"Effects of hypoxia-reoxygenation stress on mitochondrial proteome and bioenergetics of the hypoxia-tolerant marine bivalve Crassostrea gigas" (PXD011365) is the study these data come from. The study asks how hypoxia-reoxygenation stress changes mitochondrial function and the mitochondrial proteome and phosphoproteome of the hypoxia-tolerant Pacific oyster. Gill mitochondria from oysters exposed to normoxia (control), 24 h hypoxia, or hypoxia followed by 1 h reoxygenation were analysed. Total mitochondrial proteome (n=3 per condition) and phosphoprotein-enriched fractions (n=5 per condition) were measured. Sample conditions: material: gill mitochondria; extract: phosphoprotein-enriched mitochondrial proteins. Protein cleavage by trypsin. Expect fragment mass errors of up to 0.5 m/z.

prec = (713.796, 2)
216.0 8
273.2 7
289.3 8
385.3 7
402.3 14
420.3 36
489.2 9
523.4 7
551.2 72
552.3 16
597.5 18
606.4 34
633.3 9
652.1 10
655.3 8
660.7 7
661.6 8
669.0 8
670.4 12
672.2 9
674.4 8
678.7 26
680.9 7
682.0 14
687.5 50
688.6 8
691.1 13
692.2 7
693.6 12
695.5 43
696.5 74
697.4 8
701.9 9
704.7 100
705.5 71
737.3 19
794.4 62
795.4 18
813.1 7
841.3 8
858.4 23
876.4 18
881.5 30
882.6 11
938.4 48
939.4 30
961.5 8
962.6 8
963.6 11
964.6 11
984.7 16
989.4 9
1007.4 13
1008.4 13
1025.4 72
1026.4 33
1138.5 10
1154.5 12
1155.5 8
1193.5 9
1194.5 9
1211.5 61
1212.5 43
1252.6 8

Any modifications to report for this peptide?
No.

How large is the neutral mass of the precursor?
1425.577 Da; that is (m/z − 1.00728) times 2.

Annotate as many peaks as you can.
* 289.3 = y2
* 420.3 = y3
* 551.2 = y4
* 737.3 = y5
* 794.4 = y6
* 881.5 = y7
* 938.4 = y8
* 1025.4 = y9
* 1154.5 = y10
* 1211.5 = y11
* 606.4 = y11^2+
* 670.4 = y12^2+
* 216.0 = b2
* 273.2 = b3
* 489.2 = b5
* 633.3 = b7
* 876.4 = b9
* 1007.4 = b10
* 1138.5 = b11
* 1252.6 = b12
* 1008.4 = y9-NH3
* 1193.5 = y11-H2O
* 1194.5 = y11-NH3
* 385.3 = b4-NH3
* 672.2 = b8-H2O
* 858.4 = b9-H2O
* 989.4 = b10-H2O
* 402.3 = b4 or y3-H2O
* 704.7 = precursor-H2O^2+
* 552.3 = y4 13C
* 795.4 = y6 13C
* 882.6 = y7 13C
* 939.4 = y8 13C
* 1026.4 = y9 13C
* 1155.5 = y10 13C
* 1212.5 = y11 13C

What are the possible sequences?
SQGESGSGWMMNR, probability 99%

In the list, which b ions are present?
b2, b3, b5, b7, b9, b10, b11 and b12.

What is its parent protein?
Ras GTPase-activating-like protein IQGAP1 (A0A8W8HRH0), residues 675 to 687; it is shared, with other genes numbering 2.

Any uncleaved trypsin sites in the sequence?
No missed sites.

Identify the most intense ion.
Peak at m/z 704.7, assigned precursor-H2O^2+: the whole peptide after loss of water.